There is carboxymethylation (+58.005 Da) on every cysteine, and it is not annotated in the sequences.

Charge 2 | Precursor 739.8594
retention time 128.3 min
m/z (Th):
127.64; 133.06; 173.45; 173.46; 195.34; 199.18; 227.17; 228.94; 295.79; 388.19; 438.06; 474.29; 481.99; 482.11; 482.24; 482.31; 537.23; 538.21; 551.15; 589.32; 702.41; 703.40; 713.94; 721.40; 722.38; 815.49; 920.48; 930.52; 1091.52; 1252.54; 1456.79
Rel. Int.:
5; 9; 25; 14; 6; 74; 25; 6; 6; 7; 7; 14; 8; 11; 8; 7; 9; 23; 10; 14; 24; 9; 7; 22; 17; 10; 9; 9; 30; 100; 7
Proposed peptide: LICCDILDVLDK (very strong)
Modifications: only the fixed ones
Calculated monoisotopic mass: 1477.7044 Da
Precursor mass error: -0.1 ppm
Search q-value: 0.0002
Protein: 14-3-3 protein epsilon (YWHAE, P62258)
Residues: 95-106
Measured neutral mass: 1477.704 Da
Order not shown by the fragments: V9-K12
Fragment matches: 474.29 -> y(4), 589.32 -> y(5), 702.41 -> y(6), 815.49 -> y(7), 930.52 -> y(8), 1091.52 -> y(9), 1252.54 -> y(10), 227.17 -> b(2), 388.19 -> b(3), 199.18 -> a(2), 438.06 -> int CCD, 551.15 -> int ICCD

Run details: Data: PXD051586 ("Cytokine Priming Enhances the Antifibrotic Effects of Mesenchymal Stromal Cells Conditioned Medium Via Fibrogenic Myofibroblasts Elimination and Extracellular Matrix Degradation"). The sample was taken from Homo sapiens. Conditioned medium concentrated on 3 kDa filters, protein quantified by Bradford, trypsin digestion; label-free LC-MS/MS on Ultimate 3000 HPLC with Orbitrap Fusion; Mascot search against human SwissProt. The proteins underwent trypsin digestion. Instrument = Orbitrap Fusion.